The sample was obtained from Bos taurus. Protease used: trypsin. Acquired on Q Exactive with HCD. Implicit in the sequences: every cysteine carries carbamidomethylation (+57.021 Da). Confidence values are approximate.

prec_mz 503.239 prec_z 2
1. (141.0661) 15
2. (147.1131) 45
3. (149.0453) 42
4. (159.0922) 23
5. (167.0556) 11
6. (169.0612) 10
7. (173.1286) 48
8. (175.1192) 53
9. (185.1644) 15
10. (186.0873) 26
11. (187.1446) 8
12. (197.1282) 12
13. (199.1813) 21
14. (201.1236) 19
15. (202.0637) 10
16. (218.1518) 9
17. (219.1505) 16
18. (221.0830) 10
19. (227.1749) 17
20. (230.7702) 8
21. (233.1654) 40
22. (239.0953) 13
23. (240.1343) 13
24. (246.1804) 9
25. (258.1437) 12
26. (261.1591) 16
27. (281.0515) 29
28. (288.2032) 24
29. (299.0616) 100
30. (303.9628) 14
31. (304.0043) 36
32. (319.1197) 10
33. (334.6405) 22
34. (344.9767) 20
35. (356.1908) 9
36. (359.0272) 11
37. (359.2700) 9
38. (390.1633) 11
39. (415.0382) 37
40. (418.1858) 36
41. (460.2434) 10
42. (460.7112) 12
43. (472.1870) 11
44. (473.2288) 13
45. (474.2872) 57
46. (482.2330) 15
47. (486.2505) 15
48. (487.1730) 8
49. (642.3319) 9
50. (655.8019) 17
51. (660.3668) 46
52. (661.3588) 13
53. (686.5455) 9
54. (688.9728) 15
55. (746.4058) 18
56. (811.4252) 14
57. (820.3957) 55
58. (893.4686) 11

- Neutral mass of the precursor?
  Subtract 1.00728 from the m/z and multiply the result by 2: 1004.463 Da.

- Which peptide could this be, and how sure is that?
  ANCWWLR - near certain, 99%

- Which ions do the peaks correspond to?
  175.1192 -> y1, 288.2032 -> y2, 474.2872 -> y3, 660.3668 -> y4, 820.3957 -> y5, 186.0873 -> b2, 169.0612 -> b2-NH3, 486.2505 -> internal-WWL, 159.0922 -> W immonium

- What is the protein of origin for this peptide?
  Bifunctional purine biosynthesis protein ATIC (ATIC, Q0VCK0), residues 462 to 468.

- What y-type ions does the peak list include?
  y1, y2, y3, y4 and y5.